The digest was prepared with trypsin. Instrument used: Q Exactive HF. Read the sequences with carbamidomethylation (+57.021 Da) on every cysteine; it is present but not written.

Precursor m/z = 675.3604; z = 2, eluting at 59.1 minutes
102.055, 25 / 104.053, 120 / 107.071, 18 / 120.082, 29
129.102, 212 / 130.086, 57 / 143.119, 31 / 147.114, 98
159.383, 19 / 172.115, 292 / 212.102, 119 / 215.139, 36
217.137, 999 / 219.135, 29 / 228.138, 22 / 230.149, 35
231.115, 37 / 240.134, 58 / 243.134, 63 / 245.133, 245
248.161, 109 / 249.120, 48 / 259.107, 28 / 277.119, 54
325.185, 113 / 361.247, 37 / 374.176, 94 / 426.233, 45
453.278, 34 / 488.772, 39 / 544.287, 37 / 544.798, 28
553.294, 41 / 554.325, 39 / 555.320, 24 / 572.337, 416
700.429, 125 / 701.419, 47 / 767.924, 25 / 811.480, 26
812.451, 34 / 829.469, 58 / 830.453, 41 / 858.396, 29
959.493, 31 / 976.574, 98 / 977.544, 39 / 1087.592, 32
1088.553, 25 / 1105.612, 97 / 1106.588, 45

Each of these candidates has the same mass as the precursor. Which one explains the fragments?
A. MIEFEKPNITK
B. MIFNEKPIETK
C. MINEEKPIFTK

Option A, MIEFEKPNITK.

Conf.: 0.99
Ion assignments: imm E = 102.055, imm M = 104.053, imm F = 120.082, y1-H2O = 129.102, y1-NH3 = 130.086, y1 = 147.114, internal-PN = 212.102, internal-IT = 215.139, a2 = 217.137, y2-H2O = 230.149, internal-IE = 243.134, b2 = 245.133, y2 = 248.161, internal-EF-H2O = 259.107, internal-EF = 277.119, internal-PNI = 325.185, y3 = 361.247, b3 = 374.176, internal-PNIT = 426.233, internal-KPNI = 453.278, y8 2+ = 488.772, y9-H2O 2+ = 544.287, y9 2+ = 553.294, y5-H2O = 554.325, y5-NH3 = 555.320, y5 = 572.337, y6 = 700.429, y7-H2O = 811.480, y7-NH3 = 812.451, y7 = 829.469, b7-NH3 = 858.396, y9-H2O = 1087.592, y9-NH3 = 1088.553